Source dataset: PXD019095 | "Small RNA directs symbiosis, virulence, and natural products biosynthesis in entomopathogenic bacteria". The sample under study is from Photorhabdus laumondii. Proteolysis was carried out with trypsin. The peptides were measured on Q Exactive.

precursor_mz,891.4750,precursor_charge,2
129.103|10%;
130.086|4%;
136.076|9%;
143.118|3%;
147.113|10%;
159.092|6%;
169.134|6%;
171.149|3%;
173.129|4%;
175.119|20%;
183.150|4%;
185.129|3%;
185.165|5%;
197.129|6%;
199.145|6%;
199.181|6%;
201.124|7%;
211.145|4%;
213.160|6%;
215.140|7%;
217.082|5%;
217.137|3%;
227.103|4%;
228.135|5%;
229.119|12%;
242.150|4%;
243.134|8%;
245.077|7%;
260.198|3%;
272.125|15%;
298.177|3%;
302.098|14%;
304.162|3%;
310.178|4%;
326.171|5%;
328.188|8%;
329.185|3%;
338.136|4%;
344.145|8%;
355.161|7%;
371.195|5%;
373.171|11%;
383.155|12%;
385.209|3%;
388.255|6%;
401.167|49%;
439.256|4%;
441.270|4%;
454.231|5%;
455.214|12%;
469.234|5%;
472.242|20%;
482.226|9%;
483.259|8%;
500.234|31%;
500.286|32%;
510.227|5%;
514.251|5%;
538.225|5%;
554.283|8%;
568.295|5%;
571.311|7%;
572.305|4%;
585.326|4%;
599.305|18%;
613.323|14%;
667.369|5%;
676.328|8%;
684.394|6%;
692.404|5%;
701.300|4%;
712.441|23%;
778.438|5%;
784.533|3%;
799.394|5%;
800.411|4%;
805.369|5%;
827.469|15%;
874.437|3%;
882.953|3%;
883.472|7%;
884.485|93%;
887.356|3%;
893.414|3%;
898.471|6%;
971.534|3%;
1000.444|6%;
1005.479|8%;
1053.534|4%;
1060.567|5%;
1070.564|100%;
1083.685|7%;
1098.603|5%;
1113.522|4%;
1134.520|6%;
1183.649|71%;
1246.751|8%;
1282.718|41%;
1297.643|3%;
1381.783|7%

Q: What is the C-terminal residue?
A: Residue: arginine (R).

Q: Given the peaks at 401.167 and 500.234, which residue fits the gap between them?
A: The match is valine (V): gap 99.067, residue mass 99.068.

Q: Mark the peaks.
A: 175.12 y1 +R, 304.16 y2 +E, 500.29 y4 +PV, 712.44 y6 +VL, 827.47 y7 +D, 884.49 y8 +G, 1070.56 y9 +W, 1183.65 y10 +L, 1381.78 y12 +VV, 272.13 b3 +VGD, 401.17 b4 +E, 500.23 b5 +V, 599.31 b6 +V, 898.47 b8 +LW, 483.26 y4-NH3, 1053.53 y9-NH3, 383.16 b4-H2O, 482.23 b5-H2O, 129.10 a2, 373.17 a4, 472.24 a5, 571.31 a6, 169.13 PV-CO internal, 171.15 VV-CO internal, 183.15 LP-CO internal, 185.17 VL-CO internal, 197.13 PV internal, 199.15 VV internal, 201.12 EV-CO internal, 211.15 LP internal, 213.16 VL internal, 217.08 DE-CO internal, 229.12 EV internal, 245.08 DE internal, 302.10 GDE internal, 310.18 EVV-H2O internal, 326.17 PVE internal, 328.19 EVV internal, 344.15 DEV internal, 385.21 GDVL internal, 439.26 LPVE internal, 441.27 EVVL internal, 159.09 imm. W, 572.31 a6 13C

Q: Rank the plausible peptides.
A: VGDEVVLWGDVLPVER (confidence 99%)

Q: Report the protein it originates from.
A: Alanine racemase (alr, A0A6L9JQE0), residues 317 to 332.

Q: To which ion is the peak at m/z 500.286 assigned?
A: m/z 500.286 = y4; the last 4 residues (PVER), charge 1+.